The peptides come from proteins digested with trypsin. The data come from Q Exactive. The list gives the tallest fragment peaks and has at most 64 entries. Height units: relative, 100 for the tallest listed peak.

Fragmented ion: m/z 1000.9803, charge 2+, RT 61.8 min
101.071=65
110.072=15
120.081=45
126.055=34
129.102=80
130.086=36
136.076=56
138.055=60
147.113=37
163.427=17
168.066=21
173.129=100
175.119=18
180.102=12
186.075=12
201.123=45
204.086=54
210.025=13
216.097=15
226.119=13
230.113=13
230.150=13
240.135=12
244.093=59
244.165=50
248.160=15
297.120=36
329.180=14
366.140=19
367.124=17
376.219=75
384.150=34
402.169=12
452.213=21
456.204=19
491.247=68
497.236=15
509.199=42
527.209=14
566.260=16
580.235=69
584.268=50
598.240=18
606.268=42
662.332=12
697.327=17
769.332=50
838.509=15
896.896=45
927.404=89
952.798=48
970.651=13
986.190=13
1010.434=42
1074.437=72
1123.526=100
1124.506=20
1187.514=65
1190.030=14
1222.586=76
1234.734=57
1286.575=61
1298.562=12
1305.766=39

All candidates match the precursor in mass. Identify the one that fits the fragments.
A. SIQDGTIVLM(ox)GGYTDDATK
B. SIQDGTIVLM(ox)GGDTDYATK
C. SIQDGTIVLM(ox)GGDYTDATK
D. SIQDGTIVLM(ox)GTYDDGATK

D

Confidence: 0.99
Peak labels:
147.113,y1 +K
248.160,y2 +T
376.219,y4 +GA
491.247,y5 +D
606.268,y6 +D
769.332,y7 +Y
927.404,y9 +GT
1074.437,y10 +M(ox)
1187.514,y11 +L
1286.575,y12 +V
201.123,b2 +SI
329.180,b3 +Q
129.102,y1-18
130.086,y1-17
230.150,y2-18
1010.434,y10-64
1123.526,y11-64
1222.586,y12-64
584.268,b6-18
173.129,a2
230.113,int GAT
244.093,int DGA
101.071,imm Q
136.076,imm Y